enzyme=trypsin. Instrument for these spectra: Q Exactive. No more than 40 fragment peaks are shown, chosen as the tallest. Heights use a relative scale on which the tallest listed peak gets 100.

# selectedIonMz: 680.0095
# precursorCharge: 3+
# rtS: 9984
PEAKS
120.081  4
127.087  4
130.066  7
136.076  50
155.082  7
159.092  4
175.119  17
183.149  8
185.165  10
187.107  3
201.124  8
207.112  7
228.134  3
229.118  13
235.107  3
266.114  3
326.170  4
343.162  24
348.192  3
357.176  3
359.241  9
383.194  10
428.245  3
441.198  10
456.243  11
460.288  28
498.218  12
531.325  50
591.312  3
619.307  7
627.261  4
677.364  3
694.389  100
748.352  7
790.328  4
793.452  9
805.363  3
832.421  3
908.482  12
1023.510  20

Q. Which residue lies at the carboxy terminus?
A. Arginine (R).

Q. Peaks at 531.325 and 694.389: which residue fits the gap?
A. Peak-to-peak difference 163.064; matches tyrosine (Y), residue mass 163.063.

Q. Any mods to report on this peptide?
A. No, there is none to report.

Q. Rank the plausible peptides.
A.
#1 VENLYEGPLDDVYATAIR, very strong, 99%

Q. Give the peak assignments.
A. 127.087 [internal GP-28]; 136.076 [imm Y]; 155.082 [internal GP]; 175.119 [y1]; 201.124 [a2]; 207.112 [internal YA-28]; 228.134 [internal NL]; 229.118 [b2]; 235.107 [internal YA]; 326.170 [internal PLD]; 343.162 [b3]; 357.176 [internal ENL]; 359.241 [y3]; 383.194 [internal GPLD]; 441.198 [internal PLDD]; 456.243 [b4]; 460.288 [y4]; 531.325 [y5]; 591.312 [a5]; 619.307 [b5]; 677.364 [y6-17]; 694.389 [y6]; 748.352 [b6]; 793.452 [y7]; 908.482 [y8]; 1023.510 [y9]

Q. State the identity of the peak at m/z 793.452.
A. The signal at m/z 793.452 corresponds to y7, namely the last 7 residues (VYATAIR), charge 1+.

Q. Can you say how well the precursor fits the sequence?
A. The error is +0.6 ppm relative to the theoretical m/z of 680.0091.